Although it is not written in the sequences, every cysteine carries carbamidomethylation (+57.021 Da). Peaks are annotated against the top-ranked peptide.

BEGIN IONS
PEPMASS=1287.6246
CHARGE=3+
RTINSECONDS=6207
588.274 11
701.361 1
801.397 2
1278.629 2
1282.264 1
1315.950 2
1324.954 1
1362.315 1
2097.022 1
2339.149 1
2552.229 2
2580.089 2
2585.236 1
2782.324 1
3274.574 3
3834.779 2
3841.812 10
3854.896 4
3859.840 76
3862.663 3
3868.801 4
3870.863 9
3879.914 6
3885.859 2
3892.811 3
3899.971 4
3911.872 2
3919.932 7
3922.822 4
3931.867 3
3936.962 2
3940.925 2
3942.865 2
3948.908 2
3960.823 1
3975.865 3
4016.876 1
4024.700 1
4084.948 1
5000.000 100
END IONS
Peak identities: y6 (588.274); y7 (701.361); b19 (2097.022); b21 (2339.149)
Call: SDKEIVGTLLGFDDYVNMVLEDVTEFETLPDGGSR
Certainty: low, 60%
Could also be: something unlisted [low, 40%]
Measured neutral mass: 3859.852 Da

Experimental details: Organism of origin: Adineta vaga. Sample details: material: whole animal soluble protein extract. Proteolytic enzyme: trypsin. Which instrument? timsTOF Pro.